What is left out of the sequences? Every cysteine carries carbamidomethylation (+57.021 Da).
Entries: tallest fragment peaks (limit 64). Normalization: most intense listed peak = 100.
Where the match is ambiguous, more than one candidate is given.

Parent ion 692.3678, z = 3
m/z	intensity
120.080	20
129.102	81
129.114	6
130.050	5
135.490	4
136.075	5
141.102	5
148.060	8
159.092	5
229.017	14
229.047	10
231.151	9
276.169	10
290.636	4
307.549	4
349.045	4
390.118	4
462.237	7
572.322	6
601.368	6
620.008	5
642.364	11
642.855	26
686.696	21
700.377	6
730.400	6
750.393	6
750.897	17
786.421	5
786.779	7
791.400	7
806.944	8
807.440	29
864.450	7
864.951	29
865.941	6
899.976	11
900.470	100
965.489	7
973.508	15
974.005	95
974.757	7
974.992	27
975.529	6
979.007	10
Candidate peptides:
  KFADLTDAAARNAELLRQ[+0.9840]A	85%
  KFADLTDAAARN[+0.9840]AELLRQA	5%
Too few site-determining ions to place the modification firmly.
Precursor error: +0.4 ppm; Share of listed intensity explained: 57%; Bonds covered: 9 of 18; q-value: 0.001; Source protein: Glial fibrillary acidic protein (GFAP, P14136); Residues: 260-278; Species: Homo sapiens; Neutral mass: 2074.082 Da; Order taken from the database: A8-A13, L15-A19
Interpreted peaks (best match): 601.368 y5, 730.400 y6, 642.855 y12²⁺, 700.377 y13²⁺, 750.897 y14²⁺, 807.440 y15²⁺, 864.951 y16²⁺, 900.470 y17²⁺, 974.005 y18²⁺, 276.169 b2, 462.237 b4, 791.400 b7, 965.489 y18-NH3²⁺, 686.696 prec-NH3³⁺, 120.080 imm F, 129.114 imm R

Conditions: Organism(s): Homo sapiens. Recorded for this sample: material: frontal cortex; clinical group: Alzheimer's disease. Digestion of the proteins employed Lys-N. Run on Orbitrap Eclipse, fragmented with HCD.